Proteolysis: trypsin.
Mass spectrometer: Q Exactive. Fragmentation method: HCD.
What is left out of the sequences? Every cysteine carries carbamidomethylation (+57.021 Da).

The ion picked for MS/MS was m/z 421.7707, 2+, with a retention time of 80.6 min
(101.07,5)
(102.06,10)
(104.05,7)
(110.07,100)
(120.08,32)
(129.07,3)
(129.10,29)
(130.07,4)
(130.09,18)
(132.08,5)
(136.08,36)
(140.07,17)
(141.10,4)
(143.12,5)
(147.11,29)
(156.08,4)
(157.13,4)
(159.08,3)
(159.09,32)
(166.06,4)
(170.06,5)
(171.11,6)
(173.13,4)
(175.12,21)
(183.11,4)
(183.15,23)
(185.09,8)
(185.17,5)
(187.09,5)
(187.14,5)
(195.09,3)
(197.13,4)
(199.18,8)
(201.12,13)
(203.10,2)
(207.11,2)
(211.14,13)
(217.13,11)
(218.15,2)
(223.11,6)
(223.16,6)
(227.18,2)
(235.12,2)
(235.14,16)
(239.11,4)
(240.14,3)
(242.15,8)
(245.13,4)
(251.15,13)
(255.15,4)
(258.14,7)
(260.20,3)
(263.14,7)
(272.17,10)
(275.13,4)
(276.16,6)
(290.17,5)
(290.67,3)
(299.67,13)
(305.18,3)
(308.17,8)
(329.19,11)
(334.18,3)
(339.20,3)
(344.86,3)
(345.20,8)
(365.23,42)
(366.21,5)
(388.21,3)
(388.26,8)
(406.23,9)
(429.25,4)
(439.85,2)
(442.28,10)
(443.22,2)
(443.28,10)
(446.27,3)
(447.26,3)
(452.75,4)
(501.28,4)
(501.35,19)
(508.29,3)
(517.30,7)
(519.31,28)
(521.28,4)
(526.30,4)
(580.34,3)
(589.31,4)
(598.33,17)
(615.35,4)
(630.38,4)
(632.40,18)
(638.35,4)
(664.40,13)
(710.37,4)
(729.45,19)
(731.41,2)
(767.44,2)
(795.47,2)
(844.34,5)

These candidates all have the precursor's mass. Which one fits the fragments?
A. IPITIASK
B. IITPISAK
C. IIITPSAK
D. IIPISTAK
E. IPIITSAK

Candidate E.

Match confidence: near certain
Labelled peaks:
| m/z | ion |
|---|---|
| 129.10 | y1-H2O |
| 130.09 | y1-NH3 |
| 147.11 | y1 |
| 183.15 | a2 |
| 201.12 | y2-NH3 |
| 211.14 | b2 |
| 218.15 | y2 |
| 305.18 | y3 |
| 365.23 | y7++ |
| 406.23 | y4 |
| 519.31 | y5 |
| 632.40 | y6 |
| 729.45 | y7 |